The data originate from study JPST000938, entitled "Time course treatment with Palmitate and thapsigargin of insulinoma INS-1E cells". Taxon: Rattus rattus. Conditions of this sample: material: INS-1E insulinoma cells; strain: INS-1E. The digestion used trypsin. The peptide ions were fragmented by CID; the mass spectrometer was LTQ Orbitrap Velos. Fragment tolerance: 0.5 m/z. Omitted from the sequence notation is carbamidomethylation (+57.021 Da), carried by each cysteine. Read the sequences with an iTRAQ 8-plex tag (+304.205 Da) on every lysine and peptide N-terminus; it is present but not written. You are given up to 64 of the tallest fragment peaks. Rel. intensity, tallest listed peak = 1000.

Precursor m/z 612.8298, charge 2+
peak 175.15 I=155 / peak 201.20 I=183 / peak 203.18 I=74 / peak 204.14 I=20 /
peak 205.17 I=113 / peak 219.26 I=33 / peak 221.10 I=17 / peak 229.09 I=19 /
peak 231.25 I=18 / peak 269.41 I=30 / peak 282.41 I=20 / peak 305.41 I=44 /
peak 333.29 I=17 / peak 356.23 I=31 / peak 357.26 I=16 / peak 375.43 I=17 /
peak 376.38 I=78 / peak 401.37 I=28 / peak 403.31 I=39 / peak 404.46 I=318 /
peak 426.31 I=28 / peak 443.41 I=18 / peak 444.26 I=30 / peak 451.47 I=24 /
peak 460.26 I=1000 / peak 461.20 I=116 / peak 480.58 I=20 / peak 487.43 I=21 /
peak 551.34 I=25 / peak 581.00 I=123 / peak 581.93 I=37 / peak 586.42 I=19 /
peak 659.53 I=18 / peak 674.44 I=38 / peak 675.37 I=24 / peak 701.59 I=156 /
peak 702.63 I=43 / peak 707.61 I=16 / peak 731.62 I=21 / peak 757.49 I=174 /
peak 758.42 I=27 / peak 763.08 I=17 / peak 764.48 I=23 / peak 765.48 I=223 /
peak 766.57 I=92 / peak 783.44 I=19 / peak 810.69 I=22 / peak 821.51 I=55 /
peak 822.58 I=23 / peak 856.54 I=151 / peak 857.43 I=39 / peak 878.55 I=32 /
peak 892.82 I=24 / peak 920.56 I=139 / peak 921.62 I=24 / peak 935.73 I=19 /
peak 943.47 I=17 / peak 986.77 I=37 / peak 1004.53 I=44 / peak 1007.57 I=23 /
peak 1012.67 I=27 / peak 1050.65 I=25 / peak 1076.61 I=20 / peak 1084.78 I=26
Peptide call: VM[+15.9949]VDLGDR (prob. 0.98)
Elemental formula: C44[13C]7H89N14[15N]O17S
Monoisotopic mass: 1223.6487 Da
Mass error: -3.0 ppm
Matched intensity: 50%
Cleavages seen: 5 of 7
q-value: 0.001
Precursor neutral mass: 1223.645 Da
Residues whose order the peaks leave open: V3-D4, G6-D7
Fragment matches: 175.15 y1, 460.26 y4, 674.44 y6, 821.51 y7, 404.46 b1, 551.34 b2, 765.48 b4, 878.55 b5, 1050.65 b7, 376.38 a1, 461.20 y4 13C, 766.57 b4 13C, 822.58 y7 13C